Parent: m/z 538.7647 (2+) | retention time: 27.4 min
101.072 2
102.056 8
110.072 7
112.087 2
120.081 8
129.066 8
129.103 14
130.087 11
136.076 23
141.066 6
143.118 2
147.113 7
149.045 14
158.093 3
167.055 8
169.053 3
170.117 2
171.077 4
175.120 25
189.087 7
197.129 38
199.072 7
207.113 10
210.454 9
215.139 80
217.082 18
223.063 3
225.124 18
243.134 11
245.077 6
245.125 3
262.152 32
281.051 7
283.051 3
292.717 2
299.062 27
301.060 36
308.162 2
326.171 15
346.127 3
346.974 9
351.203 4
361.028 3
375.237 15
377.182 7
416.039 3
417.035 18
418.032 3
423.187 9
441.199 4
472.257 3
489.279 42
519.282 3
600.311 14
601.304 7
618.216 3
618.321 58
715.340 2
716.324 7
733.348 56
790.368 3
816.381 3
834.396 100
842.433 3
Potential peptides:
#1 ELTDENISR (confident)
Mods: none
Monoisotopic mass: 1075.5146 Da
Organism: Clostridioides difficile
Observed mass: 1075.515 Da
Stretches of unproven order: E1-L2
Peak identities:
101.072 2 unassigned
102.056 8 a_1
110.072 7 unassigned
112.087 2 imm R-NH3
120.081 8 unassigned
129.066 8 unassigned
129.103 14 unassigned
130.087 11 unassigned
136.076 23 unassigned
141.066 6 unassigned
143.118 2 unassigned
147.113 7 unassigned
149.045 14 unassigned
158.093 3 y_1-NH3
167.055 8 unassigned
169.053 3 unassigned
170.117 2 unassigned
171.077 4 unassigned
175.120 25 y_1
189.087 7 int(TD-CO)
197.129 38 unassigned
199.072 7 int(TD-H2O)
207.113 10 unassigned
210.454 9 unassigned
215.139 80 a_2
217.082 18 int(TD)
223.063 3 unassigned
225.124 18 b_2-H2O
243.134 11 b_2
245.077 6 int(DE)
245.125 3 y_2-NH3
262.152 32 y_2
281.051 7 unassigned
283.051 3 unassigned
292.717 2 unassigned
299.062 27 unassigned
301.060 36 unassigned
308.162 2 unassigned
326.171 15 b_3-H2O
346.127 3 int(TDE)
346.974 9 unassigned
351.203 4 unassigned
361.028 3 unassigned
375.237 15 y_3
377.182 7 unassigned
416.039 3 unassigned
417.035 18 unassigned
418.032 3 unassigned
423.187 9 unassigned
441.199 4 b_4-H2O
472.257 3 y_4-NH3
489.279 42 y_4
519.282 3 unassigned
600.311 14 y_5-H2O
601.304 7 unassigned
618.216 3 unassigned
618.321 58 y_5
715.340 2 y_6-H2O
716.324 7 y_6-NH3
733.348 56 y_6
790.368 3 unassigned
816.381 3 y_7-H2O
834.396 100 y_7
842.433 3 unassigned

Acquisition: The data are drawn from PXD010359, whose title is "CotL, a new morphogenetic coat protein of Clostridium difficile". Taxonomy: Clostridioides difficile 630. The sample: strain: 630; material: spores; extract: total spore proteins, urea 8 M. The protein sample was treated with trypsin for digestion. MS/MS on Q Exactive HF, fragmentation by HCD.